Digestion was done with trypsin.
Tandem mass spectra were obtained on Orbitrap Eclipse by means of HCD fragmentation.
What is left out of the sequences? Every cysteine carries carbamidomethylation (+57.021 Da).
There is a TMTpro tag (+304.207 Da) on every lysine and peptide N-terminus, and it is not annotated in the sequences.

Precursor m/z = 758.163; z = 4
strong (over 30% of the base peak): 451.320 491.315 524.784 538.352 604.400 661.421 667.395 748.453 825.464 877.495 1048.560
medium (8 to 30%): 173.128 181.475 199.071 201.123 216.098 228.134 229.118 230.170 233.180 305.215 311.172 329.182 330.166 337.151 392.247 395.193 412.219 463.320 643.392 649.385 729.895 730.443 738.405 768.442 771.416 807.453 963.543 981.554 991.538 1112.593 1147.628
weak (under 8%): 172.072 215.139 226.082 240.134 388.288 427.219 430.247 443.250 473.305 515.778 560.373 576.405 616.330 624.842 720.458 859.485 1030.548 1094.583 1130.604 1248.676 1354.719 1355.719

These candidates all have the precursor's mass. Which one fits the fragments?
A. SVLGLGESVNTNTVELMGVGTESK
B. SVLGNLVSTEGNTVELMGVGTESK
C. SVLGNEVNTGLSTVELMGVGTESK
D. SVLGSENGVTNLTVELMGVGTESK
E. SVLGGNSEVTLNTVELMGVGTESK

D, peptide SVLGSENGVTNLTVELMGVGTESK. The b and y ion matches total 12 for A, 12 for B, 12 for C, 18 for D and 16 for E.

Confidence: 99%
Fragment ions:
172.072 internal-NG
173.128 internal-VT-CO
201.123 internal-VT
215.139 internal-LT
216.098 internal-TN
228.134 internal-NL
229.118 internal-VE
305.215 cleaved tag
311.172 internal-TNL-H2O
329.182 internal-TNL
330.166 internal-TVE
392.247 b1
443.250 internal-LTVE
451.320 y1
463.320 a2
473.305 b2-H2O
491.315 b2
538.352 y2
576.405 a3
604.400 b3
649.385 y3-H2O
661.421 b4
667.395 y3
720.458 a5
730.443 b5-H2O
748.453 b5
768.442 y4
807.453 y5-H2O
825.464 y5
859.485 b6-H2O
877.495 b6
963.543 y7-H2O
981.554 y7
991.538 b7
1030.548 b8-H2O
1048.560 b8
1094.583 y8-H2O
1112.593 y8
1130.604 b9-NH3
1147.628 b9
1248.676 b10
1354.719 y10
1355.719 y10 iso1